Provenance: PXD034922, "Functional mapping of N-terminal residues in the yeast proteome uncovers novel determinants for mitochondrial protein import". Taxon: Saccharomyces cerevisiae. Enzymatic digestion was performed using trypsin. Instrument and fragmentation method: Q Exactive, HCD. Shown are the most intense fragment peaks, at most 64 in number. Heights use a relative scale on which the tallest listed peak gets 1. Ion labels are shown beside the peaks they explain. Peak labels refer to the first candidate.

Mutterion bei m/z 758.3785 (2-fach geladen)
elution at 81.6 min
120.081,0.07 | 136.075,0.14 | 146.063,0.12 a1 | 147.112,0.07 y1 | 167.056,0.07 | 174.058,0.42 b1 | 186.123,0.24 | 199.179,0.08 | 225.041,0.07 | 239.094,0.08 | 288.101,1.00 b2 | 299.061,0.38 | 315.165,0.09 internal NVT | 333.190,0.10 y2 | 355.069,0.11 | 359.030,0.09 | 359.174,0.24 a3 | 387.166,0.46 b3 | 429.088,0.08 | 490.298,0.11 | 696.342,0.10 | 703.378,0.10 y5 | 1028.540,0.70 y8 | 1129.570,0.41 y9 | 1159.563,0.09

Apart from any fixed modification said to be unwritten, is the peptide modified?
The answer is yes: acetylation on the N-terminus.

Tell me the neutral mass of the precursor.
1514.742 Da, which is the difference m/z − 1.00728 multiplied by 2.

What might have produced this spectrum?
[+42.0106]-MNVTPLDELQWK (99%)

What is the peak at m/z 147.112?
The annotation at m/z 147.112 is y1, which stands for the last residue (K), charge 1+.

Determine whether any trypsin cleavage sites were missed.
There are none.

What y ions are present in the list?
y1, y2, y5, y8 and y9.

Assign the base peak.
What appears at m/z 288.101 is b2, namely the first 2 residues (MN), charge 1+.